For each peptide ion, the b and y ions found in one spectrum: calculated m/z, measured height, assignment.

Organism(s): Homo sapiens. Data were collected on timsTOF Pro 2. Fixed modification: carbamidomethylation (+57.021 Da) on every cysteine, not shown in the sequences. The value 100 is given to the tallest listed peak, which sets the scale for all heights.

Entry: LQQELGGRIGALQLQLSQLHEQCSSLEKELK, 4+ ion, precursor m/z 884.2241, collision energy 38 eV
499.251 -- 100 (b4)
562.315 -- 97 (b11++)
682.886 -- 89 (b13++)
882.479 -- 77 (b8)
1029.020 -- 59 (y17++)
1093.556 -- 55 (y9)
1149.592 -- 51 (y19++)
864.933 -- 47 (y14++)
1221.614 -- 37 (y10)
964.991 -- 26 (y16++)

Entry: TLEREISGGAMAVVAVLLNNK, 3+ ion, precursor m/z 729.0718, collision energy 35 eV
608.803 -- 100 (b12++)
771.472 -- 94 (y7)
658.337 -- 85 (b13++)
700.435 -- 68 (y6)
488.283 -- 53 (y4)
1014.521 -- 46 (b10)
870.541 -- 45 (y8)
707.872 -- 43 (b14++)
507.764 -- 41 (b10++)
886.463 -- 41 (b8)
792.924 -- 40 (b16++)
1040.646 -- 38 (y10)
375.199 -- 35 (y3)
573.285 -- 34 (b11++)
969.609 -- 32 (y9)
601.367 -- 30 (y5)
1145.562 -- 29 (b11)
435.774 -- 28 (y8++)
743.390 -- 25 (b15++)
485.308 -- 24 (y9++)
472.246 -- 22 (b9++)
943.484 -- 22 (b9)
500.283 -- 20 (b4)
1216.599 -- 20 (b12)
829.441 -- 18 (b7)
742.409 -- 16 (b6)
1315.667 -- 11 (b13)
1414.736 -- 10 (b14)
1171.687 -- 8 (y11)

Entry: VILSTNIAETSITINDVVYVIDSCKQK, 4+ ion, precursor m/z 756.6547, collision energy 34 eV
1142.080 -- 100 (y20++)
891.459 -- 99 (y15++)
948.001 -- 99 (y16++)
812.488 -- 78 (b8)
727.371 -- 78 (y12++)
741.451 -- 74 (b7)
563.297 -- 70 (y4)
650.329 -- 70 (y5)
840.935 -- 69 (y14++)
784.393 -- 68 (y13++)
628.366 -- 67 (b6)
991.517 -- 66 (y17++)
1140.572 -- 62 (y9)
1042.041 -- 58 (y18++)
977.508 -- 55 (y8)
941.530 -- 53 (b9)
878.440 -- 52 (y7)
1306.168 -- 28 (y23++)
1042.578 -- 27 (b10)
1106.562 -- 7 (y19++)

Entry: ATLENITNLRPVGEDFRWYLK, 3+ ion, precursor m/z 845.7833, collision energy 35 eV
947.502 -- 100 (y15++)
1125.587 -- 82 (y18++)
415.219 -- 78 (b4)
642.346 -- 71 (b6)
1061.066 -- 69 (y17++)
783.415 -- 67 (y12++)
563.814 -- 58 (b10++)
1004.044 -- 53 (y16++)
896.978 -- 51 (y14++)
1195.119 -- 43 (b20++)
661.875 -- 42 (b12++)
705.364 -- 41 (y11++)
1057.045 -- 41 (b18++)
912.509 -- 38 (y6)
456.758 -- 37 (y6++)
286.176 -- 36 (b3)
839.957 -- 36 (y13++)
1182.129 -- 35 (y19++)
529.262 -- 32 (b5)
857.436 -- 30 (b8)
970.520 -- 25 (b9)
1232.653 -- 25 (y20++)
1623.834 -- 21 (b15)
1126.621 -- 20 (b10)
1409.721 -- 18 (y11)
607.304 -- 11 (y9++)
1213.600 -- 4 (y9)

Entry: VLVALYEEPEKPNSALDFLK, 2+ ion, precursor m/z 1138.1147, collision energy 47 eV
312.228 -- 100 (b3)
917.498 -- 57 (b8)
522.292 -- 54 (y4)
659.413 -- 50 (b6)
1004.541 -- 37 (y9)
788.455 -- 30 (b7)
1358.731 -- 7 (y12)